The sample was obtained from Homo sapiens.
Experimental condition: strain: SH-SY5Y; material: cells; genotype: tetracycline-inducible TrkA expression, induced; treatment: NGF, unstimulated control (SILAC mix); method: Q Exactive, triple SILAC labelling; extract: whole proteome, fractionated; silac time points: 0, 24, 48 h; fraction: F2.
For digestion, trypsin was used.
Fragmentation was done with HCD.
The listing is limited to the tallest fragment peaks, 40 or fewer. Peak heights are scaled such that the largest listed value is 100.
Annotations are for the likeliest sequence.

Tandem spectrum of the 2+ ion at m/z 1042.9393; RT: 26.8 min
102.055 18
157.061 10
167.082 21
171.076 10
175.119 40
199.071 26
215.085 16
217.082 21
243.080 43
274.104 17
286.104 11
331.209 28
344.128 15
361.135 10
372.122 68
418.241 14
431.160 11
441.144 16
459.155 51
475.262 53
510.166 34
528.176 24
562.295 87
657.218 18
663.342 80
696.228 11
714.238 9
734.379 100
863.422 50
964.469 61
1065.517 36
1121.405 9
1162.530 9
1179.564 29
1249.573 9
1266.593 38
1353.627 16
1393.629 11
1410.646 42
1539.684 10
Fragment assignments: 175.119 y1+ +R; 331.209 y3+ +GV; 418.241 y4+ +S; 475.262 y5+ +G; 562.295 y6+ +S; 663.342 y7+ +T; 734.379 y8+ +A; 863.422 y9+ +E; 964.469 y10+ +T; 1065.517 y11+ +T; 1179.564 y12+ +N; 1266.593 y13+ +S; 1353.627 y14+ +S; 1410.646 y15+ +G; 1539.684 y16+ +E; 243.080 b2+ +(pyro)-QM; 372.122 b3+ +E; 459.155 b4+ +S; 1121.405 b11+; 1162.530 y12-NH3+; 1249.573 y13-NH3+; 1393.629 y15-NH3+; 441.144 b4-H2O+; 528.176 b5-H2O+; 657.218 b6-H2O+; 714.238 b7-H2O+; 215.085 a2+; 344.128 a3+; 431.160 a4+; 199.071 internal ES-H2O; 217.082 internal ES; 274.104 internal SEG; 361.135 internal SSEG; 102.055 imm. E
Hits: {"(pyro)-QMESSEGSSNTTEATSGSGVR": "99%"}
Chemical formula: C79H129N25O39S; Calculated monoisotopic mass: 2083.8600 Da; Precursor error: +1.9 ppm; Intensity explained: 92%; Bond coverage: 18 of 20; Residues the ladder does not order: Q1-M2, G19-V20